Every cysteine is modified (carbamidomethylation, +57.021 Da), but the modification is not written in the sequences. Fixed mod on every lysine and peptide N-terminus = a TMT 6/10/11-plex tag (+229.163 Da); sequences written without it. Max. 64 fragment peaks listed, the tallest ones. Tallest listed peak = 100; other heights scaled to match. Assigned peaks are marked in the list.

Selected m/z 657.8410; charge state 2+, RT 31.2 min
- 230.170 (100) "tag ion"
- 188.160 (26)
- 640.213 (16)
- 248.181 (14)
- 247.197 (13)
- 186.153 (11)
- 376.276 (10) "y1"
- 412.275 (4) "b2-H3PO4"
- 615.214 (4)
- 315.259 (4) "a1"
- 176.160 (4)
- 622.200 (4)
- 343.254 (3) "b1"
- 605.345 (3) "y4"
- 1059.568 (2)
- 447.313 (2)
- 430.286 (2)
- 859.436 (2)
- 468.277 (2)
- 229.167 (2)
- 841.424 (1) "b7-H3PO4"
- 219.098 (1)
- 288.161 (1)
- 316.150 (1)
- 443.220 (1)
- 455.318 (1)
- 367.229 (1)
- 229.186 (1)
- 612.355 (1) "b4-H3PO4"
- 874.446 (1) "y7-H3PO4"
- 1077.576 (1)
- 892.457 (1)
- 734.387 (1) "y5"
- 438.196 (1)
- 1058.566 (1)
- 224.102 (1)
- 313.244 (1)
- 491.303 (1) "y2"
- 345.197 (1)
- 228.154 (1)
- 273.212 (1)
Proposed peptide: LS(ph)AEGGDK
Estimated probability: 90%
Mods: phosphorylation on S2
Molecular formula: C47[13C]8H94N11[15N]2O21P
Monoisotopic mass: 1313.6634 Da
Precursor mass error: +3.1 ppm
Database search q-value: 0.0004
Source protein: Zinc finger SWIM domain-containing protein 8 (ZSWIM8, A7E2V4)
Protein's organism: Homo sapiens
Measured neutral mass: 1313.667 Da
Order taken from the database: S2-A3

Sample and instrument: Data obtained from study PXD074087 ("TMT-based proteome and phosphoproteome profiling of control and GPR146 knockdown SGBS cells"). Sample from Homo sapiens. Recorded for this sample: strain: SGBS; material: preadipocyte cells; extract: TiO2-enriched phosphopeptides; multiplexed conditions: control and GPR146 knockdown, 3 replicates each. Enzyme: trypsin. Precursors were fragmented using HCD; instrument: Orbitrap Fusion Lumos.